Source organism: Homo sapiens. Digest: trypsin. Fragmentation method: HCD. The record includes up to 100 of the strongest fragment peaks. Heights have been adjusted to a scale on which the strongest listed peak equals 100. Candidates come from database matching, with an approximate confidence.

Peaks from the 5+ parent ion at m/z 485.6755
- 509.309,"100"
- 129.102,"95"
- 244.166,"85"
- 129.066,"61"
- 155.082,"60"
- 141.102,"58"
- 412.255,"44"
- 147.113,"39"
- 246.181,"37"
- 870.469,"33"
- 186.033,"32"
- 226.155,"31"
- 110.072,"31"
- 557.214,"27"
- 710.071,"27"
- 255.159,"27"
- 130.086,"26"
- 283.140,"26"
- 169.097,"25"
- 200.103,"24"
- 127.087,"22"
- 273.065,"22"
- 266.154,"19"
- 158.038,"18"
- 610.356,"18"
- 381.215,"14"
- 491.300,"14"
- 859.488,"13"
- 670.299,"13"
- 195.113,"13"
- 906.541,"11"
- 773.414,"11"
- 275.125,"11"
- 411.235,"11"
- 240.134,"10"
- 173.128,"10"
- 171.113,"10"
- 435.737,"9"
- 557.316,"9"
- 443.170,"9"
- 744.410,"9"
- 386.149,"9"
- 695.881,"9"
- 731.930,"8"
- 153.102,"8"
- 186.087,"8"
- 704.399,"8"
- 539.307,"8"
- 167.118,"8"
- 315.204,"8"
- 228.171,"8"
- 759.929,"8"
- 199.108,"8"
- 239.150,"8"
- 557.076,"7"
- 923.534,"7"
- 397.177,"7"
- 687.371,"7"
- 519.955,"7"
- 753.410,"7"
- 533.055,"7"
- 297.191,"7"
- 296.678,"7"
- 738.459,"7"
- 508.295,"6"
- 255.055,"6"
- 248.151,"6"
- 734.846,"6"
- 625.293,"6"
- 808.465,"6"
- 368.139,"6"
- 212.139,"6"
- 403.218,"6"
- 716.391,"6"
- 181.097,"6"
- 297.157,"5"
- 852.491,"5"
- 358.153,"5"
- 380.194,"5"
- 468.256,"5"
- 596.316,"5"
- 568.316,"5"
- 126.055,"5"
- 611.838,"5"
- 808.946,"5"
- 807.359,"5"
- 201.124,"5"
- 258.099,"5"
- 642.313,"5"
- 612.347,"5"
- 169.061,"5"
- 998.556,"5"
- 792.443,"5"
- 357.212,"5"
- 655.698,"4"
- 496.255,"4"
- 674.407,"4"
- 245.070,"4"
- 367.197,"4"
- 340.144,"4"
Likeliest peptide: GAAPPGQKGQANATRIPAKTPPAPK
Probability: 99%
Alternative assignments: none in contention
Mods: none
Calculated monoisotopic mass: 2423.3397 Da
Protein: Microtubule-associated protein tau (MAPT, P10636)
Position in protein: 473-497
Taxon: Homo sapiens
Observed mass: 2423.341 Da
Residues the ladder does not order: G1-A2, P5-Q7, G9-N12, A13-I16, P17-K19
Annotated peaks:
m/z 509.309: y(5)
m/z 129.102: y(1)-H2O
m/z 244.166: y(2)
m/z 129.066: b(2)
m/z 412.255: y(4)
m/z 147.113: y(1)
m/z 226.155: y(2)-H2O
m/z 710.071: y(21)^3
m/z 255.159: y(5)^2
m/z 130.086: y(1)-NH3
m/z 283.140: PGQ internal
m/z 200.103: b(3)
m/z 610.356: y(6)
m/z 859.488: y(17)^2
m/z 906.541: y(9)
m/z 411.235: PGQK internal
m/z 240.134: AAP internal
m/z 315.204: y(3)
m/z 923.534: y(18)^2
m/z 297.191: y(3)-H2O
m/z 296.678: y(6)-H2O^2
m/z 297.157: b(4)
m/z 380.194: PPGQ internal
m/z 468.256: PGQKG internal
m/z 596.316: PGQKGQ internal
m/z 674.407: y(13)^2
m/z 367.197: TPPA internal